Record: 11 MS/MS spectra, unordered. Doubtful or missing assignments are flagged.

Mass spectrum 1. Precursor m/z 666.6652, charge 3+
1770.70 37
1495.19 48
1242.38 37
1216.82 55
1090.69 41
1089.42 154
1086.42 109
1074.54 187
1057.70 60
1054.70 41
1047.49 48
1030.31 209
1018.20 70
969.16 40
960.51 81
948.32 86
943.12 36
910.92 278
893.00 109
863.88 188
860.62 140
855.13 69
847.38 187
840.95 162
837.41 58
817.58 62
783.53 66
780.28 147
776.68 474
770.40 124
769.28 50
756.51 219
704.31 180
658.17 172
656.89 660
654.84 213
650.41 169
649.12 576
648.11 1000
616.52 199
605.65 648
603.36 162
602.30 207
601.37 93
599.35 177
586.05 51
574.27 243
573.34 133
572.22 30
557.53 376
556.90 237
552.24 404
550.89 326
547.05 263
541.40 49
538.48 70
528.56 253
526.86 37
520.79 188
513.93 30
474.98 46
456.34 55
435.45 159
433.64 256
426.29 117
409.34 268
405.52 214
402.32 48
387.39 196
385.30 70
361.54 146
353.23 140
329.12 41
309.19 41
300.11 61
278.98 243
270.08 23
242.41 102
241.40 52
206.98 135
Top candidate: unassigned

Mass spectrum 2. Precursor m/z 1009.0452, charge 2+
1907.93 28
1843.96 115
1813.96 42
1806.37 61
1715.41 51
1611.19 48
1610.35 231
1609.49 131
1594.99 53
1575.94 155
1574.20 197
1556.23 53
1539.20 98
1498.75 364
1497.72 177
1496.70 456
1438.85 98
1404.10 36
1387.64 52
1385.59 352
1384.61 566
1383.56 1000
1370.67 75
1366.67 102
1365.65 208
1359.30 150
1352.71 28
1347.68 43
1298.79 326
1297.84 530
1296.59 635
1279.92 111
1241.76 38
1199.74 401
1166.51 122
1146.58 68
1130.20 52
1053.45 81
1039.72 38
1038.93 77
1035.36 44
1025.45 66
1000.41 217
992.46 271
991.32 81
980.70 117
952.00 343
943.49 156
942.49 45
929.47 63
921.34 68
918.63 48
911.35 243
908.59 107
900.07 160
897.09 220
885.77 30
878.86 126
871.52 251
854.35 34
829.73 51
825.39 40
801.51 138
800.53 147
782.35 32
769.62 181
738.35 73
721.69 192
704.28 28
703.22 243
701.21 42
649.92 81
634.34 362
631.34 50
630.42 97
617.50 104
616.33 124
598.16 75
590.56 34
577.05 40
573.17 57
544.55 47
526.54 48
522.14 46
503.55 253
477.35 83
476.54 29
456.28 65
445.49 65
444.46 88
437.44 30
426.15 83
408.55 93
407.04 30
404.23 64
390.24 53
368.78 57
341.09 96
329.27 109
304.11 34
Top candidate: GPGPVILSPEQAAGLGEPATR
How sure: high, 98%
Theoretical neutral mass: 2016.0640 Da | Bond coverage: 10 of 20 | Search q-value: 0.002
What each peak is: y3-H2O at 329.27, b5-H2O at 390.24, y4-H2O at 426.15, y4 at 444.46, y5 at 573.17, b7-H2O at 616.33, y6 at 630.42, y6 isotope at 631.34, b7 at 634.34, b8 at 721.69, y8-H2O at 782.35, y8 or b9-H2O at 800.53, y9-NH3 at 854.35, y9 at 871.52, b10-H2O at 929.47, y10 at 942.49, y20++ at 980.70, parent-H2O++ at 1000.41, b12 at 1146.58, y12 at 1199.74, y13 at 1296.59, y14-H2O at 1365.65, y14-H2O isotope at 1366.67, b15-NH3 at 1370.67, y14 at 1383.56, y14 isotope at 1384.61, b15 at 1387.64, y15 at 1496.70, y15 isotope at 1497.72

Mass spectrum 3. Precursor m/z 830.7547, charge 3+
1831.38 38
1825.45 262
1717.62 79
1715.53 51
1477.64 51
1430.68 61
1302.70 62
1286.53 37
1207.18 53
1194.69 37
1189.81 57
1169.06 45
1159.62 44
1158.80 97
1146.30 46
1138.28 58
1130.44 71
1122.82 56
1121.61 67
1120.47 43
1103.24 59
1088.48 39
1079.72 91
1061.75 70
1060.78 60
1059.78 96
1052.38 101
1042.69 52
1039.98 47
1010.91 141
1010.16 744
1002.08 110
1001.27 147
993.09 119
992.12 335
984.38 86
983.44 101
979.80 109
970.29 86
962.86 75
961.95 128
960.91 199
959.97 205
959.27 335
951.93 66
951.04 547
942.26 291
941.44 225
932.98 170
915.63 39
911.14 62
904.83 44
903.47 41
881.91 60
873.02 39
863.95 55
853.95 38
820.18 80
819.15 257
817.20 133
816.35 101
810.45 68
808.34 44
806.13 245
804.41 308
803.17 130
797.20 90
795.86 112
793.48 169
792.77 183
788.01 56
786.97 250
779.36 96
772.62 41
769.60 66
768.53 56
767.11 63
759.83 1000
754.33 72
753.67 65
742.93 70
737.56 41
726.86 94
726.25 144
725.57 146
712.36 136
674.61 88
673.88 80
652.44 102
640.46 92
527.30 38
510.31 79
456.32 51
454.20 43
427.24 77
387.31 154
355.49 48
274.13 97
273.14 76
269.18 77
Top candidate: DVTGVTPNTFRPPYGDIDDRVR
How sure: high, 99%
Theoretical neutral mass: 2489.2299 Da | Bond coverage: 12 of 21 | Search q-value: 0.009
What each peak is: y4++ at 273.14, y2 at 274.13, y6++ at 387.31, b5-H2O at 454.20, y4-H2O at 527.30, y17+++ at 673.88, y20+++ at 759.83, y21+++ or b15-H2O++ at 792.77, y13++ at 803.17, y14++ at 853.95, y15++ at 911.14, y16++ at 959.27, y17++ at 1010.16, y18++ at 1059.78, b21++ at 1158.80, y11 at 1302.70, b16 at 1717.62

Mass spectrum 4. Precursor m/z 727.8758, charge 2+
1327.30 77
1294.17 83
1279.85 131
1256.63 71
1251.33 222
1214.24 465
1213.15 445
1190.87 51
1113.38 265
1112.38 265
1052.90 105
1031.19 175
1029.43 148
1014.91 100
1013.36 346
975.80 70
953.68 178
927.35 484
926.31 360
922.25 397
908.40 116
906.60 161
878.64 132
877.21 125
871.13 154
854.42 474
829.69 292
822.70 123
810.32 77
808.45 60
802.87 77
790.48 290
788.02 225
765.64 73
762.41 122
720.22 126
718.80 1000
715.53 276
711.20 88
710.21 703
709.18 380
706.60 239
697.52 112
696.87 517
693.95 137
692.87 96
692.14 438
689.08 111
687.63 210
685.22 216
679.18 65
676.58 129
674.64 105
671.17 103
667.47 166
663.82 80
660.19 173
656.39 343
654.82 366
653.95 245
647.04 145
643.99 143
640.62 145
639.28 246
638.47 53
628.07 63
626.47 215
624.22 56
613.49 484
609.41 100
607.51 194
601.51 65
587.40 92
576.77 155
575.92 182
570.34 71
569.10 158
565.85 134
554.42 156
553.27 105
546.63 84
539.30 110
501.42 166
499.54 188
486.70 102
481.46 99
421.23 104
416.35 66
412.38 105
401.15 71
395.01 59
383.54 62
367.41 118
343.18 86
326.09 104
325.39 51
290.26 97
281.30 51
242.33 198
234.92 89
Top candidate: LKTWPGGQYGYGK
How sure: high, 99%
Theoretical neutral mass: 1453.7354 Da | Bond coverage: 7 of 12 | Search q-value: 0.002
What each peak is: b3-NH3 at 326.09, b3 at 343.18, y5-H2O at 569.10, y5 at 587.40, b5 or b11++ at 626.47, b12++ at 654.82, y12++ at 671.17, parent-H2O++ at 718.80, y9 at 926.31, b9-H2O at 1013.36, y10 at 1112.38, y11 at 1213.15, b11 at 1251.33

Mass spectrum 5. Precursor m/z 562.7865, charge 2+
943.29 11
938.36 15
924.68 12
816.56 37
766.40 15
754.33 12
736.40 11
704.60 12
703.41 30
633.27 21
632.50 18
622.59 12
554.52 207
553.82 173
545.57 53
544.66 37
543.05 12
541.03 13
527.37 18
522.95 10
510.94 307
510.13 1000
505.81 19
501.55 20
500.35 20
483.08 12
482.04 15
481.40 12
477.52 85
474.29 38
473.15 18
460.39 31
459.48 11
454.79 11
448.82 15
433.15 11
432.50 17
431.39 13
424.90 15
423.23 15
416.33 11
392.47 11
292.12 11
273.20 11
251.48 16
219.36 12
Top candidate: no peptide assigned

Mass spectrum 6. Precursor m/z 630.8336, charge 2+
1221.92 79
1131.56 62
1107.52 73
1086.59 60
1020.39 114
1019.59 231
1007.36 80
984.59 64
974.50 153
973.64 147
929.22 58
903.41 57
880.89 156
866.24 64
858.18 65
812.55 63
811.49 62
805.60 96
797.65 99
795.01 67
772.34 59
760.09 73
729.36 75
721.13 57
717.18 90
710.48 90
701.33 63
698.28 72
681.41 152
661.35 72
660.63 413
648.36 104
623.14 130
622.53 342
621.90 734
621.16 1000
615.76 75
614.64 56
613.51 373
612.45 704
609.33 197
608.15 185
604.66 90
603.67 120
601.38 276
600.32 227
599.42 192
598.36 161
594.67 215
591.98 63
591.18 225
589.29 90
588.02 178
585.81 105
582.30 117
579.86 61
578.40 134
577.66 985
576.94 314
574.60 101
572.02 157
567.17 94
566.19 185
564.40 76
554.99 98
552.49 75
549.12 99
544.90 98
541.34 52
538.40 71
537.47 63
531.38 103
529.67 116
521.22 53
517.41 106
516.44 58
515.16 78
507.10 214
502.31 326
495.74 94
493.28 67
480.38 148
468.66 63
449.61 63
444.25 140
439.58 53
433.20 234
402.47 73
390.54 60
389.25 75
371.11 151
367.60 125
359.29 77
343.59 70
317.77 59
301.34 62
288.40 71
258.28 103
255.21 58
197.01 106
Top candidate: unidentified

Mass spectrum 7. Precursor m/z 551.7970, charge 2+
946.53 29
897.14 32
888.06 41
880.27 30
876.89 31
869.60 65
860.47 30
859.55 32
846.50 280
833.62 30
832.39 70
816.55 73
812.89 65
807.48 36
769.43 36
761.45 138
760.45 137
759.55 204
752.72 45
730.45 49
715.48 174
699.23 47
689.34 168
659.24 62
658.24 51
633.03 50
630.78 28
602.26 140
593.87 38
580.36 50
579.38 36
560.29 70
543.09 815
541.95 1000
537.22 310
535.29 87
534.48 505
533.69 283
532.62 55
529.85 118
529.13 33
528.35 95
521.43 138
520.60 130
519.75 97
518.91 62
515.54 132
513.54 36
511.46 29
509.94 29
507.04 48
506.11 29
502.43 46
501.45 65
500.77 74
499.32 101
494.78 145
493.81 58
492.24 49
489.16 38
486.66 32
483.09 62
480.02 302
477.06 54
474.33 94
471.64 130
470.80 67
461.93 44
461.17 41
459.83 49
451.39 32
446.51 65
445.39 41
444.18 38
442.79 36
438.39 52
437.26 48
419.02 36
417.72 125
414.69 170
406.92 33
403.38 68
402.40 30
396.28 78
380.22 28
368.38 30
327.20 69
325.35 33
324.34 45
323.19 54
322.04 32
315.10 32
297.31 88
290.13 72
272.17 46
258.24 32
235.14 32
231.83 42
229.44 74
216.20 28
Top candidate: VGSVASQALDR
How sure: high, 98%
Theoretical neutral mass: 1101.5778 Da | Bond coverage: 7 of 10 | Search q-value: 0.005
What each peak is: a3 at 216.20, y2 at 290.13, b5-H2O at 396.28, y3 at 403.38, y4 at 474.33, b6 at 501.45, y5 at 602.26, y6 at 689.34, y8 at 859.55, y9 at 946.53

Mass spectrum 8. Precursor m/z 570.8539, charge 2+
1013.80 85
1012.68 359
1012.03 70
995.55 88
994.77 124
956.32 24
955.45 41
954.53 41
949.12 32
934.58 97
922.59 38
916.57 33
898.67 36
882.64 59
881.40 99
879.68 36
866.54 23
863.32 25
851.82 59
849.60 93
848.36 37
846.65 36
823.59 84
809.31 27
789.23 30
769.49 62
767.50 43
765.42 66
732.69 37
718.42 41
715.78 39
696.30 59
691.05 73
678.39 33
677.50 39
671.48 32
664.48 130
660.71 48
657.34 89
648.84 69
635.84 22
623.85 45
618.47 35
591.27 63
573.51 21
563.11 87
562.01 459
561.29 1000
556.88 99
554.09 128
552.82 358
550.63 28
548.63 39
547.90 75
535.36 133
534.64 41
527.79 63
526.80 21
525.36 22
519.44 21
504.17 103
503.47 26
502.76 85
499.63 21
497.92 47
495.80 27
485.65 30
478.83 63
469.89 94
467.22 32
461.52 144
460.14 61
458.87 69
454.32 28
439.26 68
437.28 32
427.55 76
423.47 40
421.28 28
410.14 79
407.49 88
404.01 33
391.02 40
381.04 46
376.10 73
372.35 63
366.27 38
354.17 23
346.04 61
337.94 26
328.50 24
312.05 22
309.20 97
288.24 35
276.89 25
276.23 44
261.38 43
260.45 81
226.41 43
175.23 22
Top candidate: KGGEIVSPLIK
How sure: fairly high, 90%
Theoretical neutral mass: 1139.6914 Da | Bond coverage: 5 of 10 | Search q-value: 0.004
What each peak is: y2 at 260.45, b4-H2O at 354.17, b5-H2O at 467.22, parent-H2O++ at 562.01, b7 at 671.48, y7 at 769.49, b9 at 881.40, b10 at 994.77, y10 at 1012.68, y10 isotope at 1013.80

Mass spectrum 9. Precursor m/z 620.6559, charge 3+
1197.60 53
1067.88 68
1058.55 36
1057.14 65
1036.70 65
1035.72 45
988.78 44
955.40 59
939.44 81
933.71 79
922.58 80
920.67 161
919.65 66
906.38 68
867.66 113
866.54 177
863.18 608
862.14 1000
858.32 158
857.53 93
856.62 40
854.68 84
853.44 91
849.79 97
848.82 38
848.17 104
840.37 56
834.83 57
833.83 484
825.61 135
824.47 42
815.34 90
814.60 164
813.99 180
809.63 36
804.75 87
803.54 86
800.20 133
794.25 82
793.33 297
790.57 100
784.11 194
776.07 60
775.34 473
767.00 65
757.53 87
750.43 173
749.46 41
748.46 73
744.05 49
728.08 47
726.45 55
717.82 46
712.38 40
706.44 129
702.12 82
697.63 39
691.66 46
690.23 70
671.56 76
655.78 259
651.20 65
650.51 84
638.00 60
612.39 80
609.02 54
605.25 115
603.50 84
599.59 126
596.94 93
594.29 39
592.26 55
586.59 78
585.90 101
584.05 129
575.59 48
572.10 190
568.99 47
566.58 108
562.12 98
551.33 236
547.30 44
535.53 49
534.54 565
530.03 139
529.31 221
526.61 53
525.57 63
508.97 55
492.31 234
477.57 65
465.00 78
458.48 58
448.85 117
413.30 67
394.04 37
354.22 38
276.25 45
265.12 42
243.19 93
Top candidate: not identified

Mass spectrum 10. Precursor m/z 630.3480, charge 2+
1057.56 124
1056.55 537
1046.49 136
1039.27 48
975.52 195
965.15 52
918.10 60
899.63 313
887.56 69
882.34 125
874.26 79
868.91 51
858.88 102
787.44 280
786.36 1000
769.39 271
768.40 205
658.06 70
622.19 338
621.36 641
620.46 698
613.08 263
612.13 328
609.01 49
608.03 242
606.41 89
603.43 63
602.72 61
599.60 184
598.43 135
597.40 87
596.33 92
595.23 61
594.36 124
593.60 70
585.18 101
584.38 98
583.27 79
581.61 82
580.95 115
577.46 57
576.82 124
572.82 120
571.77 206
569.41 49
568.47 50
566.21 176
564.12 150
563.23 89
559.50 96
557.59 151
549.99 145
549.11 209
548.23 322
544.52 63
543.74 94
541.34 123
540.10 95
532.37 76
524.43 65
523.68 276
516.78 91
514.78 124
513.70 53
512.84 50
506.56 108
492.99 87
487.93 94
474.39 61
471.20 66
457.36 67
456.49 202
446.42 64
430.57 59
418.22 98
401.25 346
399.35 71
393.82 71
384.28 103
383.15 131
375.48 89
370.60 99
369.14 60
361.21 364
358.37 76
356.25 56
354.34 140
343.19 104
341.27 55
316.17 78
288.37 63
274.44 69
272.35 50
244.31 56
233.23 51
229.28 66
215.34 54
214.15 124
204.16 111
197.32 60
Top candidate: VNFLPNKQDGK
How sure: fairly high, 95%
Theoretical neutral mass: 1258.6670 Da | Bond coverage: 6 of 10 | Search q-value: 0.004
What each peak is: y2 at 204.16, b2 at 214.15, y5++ at 288.37, b3-H2O at 343.19, b3 at 361.21, y7++ at 393.82, a4 at 446.42, b4 at 474.39, y10++ at 580.95, y7-H2O at 768.40, y7-NH3 at 769.39, y7 at 786.36, y7 isotope at 787.44, y8 at 899.63, y9 at 1046.49, b9 at 1056.55, b9 isotope at 1057.56

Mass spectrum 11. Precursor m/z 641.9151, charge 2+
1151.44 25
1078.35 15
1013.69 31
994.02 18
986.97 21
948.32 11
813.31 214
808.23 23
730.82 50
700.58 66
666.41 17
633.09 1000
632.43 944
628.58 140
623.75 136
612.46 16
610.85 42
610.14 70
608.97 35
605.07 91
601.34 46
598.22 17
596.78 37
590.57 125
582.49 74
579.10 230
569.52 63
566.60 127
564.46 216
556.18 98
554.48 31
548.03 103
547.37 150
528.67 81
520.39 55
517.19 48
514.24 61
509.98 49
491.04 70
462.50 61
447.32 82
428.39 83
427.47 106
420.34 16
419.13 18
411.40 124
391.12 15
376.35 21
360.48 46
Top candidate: unknown

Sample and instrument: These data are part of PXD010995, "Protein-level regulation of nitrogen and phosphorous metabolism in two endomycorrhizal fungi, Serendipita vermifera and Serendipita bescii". Sample organism: Serendipita vermifera MAFF 305830. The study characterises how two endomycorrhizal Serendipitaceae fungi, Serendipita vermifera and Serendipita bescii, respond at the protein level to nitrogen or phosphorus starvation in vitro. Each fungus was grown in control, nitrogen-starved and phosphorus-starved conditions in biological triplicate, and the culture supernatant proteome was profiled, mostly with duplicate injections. The protease here was trypsin. Fragment m/z values are accurate only to about 0.5.